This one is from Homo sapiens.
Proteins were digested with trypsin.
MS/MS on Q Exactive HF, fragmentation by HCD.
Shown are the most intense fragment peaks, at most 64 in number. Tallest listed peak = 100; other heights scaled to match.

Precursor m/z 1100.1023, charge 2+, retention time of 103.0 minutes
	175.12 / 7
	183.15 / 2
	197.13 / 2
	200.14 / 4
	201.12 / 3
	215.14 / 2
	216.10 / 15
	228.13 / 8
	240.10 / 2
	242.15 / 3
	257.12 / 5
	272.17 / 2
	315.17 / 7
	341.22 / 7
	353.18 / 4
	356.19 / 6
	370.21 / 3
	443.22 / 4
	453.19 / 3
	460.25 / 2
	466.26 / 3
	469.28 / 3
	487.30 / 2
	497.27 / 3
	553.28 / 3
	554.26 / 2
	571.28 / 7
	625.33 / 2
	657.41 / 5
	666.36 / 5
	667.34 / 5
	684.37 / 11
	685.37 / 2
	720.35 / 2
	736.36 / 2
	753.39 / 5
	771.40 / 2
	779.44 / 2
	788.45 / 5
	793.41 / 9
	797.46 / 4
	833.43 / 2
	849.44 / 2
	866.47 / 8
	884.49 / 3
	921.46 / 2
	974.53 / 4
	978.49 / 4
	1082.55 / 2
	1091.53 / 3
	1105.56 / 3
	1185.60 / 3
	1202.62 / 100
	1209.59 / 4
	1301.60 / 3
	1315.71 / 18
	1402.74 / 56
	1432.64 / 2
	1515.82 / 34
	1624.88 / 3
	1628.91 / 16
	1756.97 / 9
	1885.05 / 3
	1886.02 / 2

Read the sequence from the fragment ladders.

For precursor m/z 1100.1023 and charge 2+: neutral mass 2198.190 Da.

With water plus a proton (19.018) as the starting point, the y ladder from the C-terminus reads:
y1 175.12: +156.10 = R
y ion 487.30: +312.18 = unidentified residues
y ion 657.41: +170.11 = possibly A + V, or G + L/I
y ion 788.45: +131.04 = M
y ion 974.53: +186.08 = W
y ion 1105.56: +131.03 = M
y ion 1202.62: +97.06 = P
y ion 1315.71: +113.09 = L/I
y ion 1402.74: +87.03 = S
y ion 1515.82: +113.08 = L/I
y ion 1628.91: +113.09 = L/I
y ion 1756.97: +128.06 = Q
y ion 1885.05: +128.08 = Q
End of the y ladder to MH+: 314.15 = possibly Q + W

b series from the N-terminal end, starting value H+ (1.007):
b2 216.10: +215.09 = possibly N + T, or Q + S
b3 315.17: +99.07 = V
b4 443.22: +128.05 = Q
b5 571.28: +128.06 = Q
b6 684.37: +113.09 = L/I
b7 797.46: +113.09 = L/I
b8 884.49: +87.03 = S

Combined: (215.09 Da)VQQLLSLPMWM(170.11 Da)(312.18 Da)R. These steps give only the mass of each gap. L stands for leucine or isoleucine, which have the same mass.

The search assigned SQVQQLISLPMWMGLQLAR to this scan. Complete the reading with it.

The gap of 215.09 is SQ, calculated 215.091.
The gap of 170.11 is GL, calculated 170.106.
The gap of 312.18 is QLA, calculated 312.180.
Total: 2198.170 Da calculated, 2198.190 Da from the precursor.

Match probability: 0.99
Fragment annotation: y1 at 175.12; y4 at 487.30; y6 at 657.41; y7 at 788.45; y8 at 974.53; y9 at 1105.56; y10 at 1202.62; y11 at 1315.71; y12 at 1402.74; y13 at 1515.82; y14 at 1628.91; y15 at 1756.97; y16 at 1885.05; b2 at 216.10; b3 at 315.17; b4 at 443.22; b5 at 571.28; b6 at 684.37; b7 at 797.46; b8 at 884.49; y10-NH3 at 1185.60; b5-NH3 at 554.26; b6-H2O at 666.36; b6-NH3 at 667.34; b7-H2O at 779.44; b8-H2O at 866.47; internal QV-CO at 200.14; internal IS at 201.12; internal QV at 228.13; internal QL at 242.15; internal QQ at 257.12; internal QVQ at 356.19; internal QQL at 370.21; internal VQQL at 469.28